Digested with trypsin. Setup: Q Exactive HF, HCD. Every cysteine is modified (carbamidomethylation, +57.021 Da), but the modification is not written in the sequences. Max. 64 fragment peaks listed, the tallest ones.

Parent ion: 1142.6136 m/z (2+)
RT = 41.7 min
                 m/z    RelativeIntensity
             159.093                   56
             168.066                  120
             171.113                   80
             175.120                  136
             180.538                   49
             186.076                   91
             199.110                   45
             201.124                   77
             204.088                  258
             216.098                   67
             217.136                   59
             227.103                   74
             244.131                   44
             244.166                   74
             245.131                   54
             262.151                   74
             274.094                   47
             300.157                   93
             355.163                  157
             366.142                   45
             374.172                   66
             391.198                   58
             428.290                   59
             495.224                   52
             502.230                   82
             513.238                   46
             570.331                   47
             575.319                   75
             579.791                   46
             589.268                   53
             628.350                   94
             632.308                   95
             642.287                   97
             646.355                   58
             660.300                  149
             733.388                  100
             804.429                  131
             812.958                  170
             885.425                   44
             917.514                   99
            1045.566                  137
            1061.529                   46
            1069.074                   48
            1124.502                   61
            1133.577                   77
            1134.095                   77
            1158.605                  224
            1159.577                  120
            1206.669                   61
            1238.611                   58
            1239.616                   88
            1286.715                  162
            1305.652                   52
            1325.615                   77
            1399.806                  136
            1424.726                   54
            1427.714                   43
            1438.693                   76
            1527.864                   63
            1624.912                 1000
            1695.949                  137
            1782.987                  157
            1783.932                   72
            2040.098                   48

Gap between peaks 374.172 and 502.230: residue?
The interval measures 128.058 and matches glutamine (Q), residue mass 128.059.

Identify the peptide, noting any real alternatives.
FPEQSAPGALQLQLASAALESR, fairly high

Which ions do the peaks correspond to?
175.120 [y1]; 199.110 [int. PE-CO]; 216.098 [int. QS]; 217.136 [a2]; 227.103 [int. PE]; 245.131 [b2]; 262.151 [y2]; 355.163 [int. PEQ]; 374.172 [b3]; 391.198 [y3]; 502.230 [b4]; 513.238 [int. PEQSA]; 575.319 [y5]; 589.268 [b5]; 628.350 [y6-H2O]; 632.308 [a6]; 642.287 [b6-H2O]; 646.355 [y6]; 660.300 [b6]; 733.388 [y7]; 804.429 [y8]; 812.958 [y16++]; 885.425 [b9]; 917.514 [y9]; 1045.566 [y10]; 1069.074 [y21++]; 1134.095 [precursor-NH3++]; 1286.715 [y12]; 1399.806 [y13]; 1527.864 [y15]; 1624.912 [y16]; 1695.949 [y17]; 1782.987 [y18]; 2040.098 [y20]